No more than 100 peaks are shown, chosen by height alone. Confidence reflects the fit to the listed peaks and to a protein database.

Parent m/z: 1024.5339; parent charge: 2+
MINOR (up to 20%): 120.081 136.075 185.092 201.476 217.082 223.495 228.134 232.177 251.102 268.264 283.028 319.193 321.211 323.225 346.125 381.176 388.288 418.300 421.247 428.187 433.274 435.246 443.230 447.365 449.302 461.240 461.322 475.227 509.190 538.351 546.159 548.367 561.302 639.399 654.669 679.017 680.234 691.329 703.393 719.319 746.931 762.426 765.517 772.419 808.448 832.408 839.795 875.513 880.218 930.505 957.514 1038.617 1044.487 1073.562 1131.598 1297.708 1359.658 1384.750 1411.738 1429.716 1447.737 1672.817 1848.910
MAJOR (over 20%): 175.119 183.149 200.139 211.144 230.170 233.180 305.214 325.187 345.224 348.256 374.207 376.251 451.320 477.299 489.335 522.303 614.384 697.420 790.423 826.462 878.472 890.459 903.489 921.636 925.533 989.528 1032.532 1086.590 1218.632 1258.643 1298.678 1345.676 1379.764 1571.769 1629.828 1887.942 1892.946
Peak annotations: 175.12 y1 +R; 522.30 y4 +FLS; 878.47 y7 +LQD; 1258.64 y11; 1345.68 y12 +S; 1571.77 y14 +PE; 1672.82 y15 +T; 376.25 b1 +[+304.2071]-A; 477.30 b2 +T; 703.39 b4 +PE; 790.42 b5 +S; 1411.74 b11; 772.42 b5-H2O; 348.26 a1; 449.30 a2; 762.43 a5; 381.18 int(PPAD); 120.08 imm F; 305.21 whole tag
Sequence: [+304.2071]-ATPESPPADLQDFLSR
ID confidence: 99%
Molecular formula: C84[13C]7H143N21[15N]2O30 | Theoretical neutral mass: 2047.0547 Da | Bonds covered: 8 of 15 | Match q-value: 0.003 | Protein: DnaJ homolog subfamily C member 14 (Dnajc14, Q921R4) | Position in protein: 635-650 | Residues whose order the peaks leave open: P3-E4, P6-D9, L10-Q11, F13-S15

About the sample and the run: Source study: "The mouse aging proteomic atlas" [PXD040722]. Material from Mus musculus was analysed. Enzyme used for proteolysis: trypsin. The peptides were measured on Orbitrap Fusion Lumos.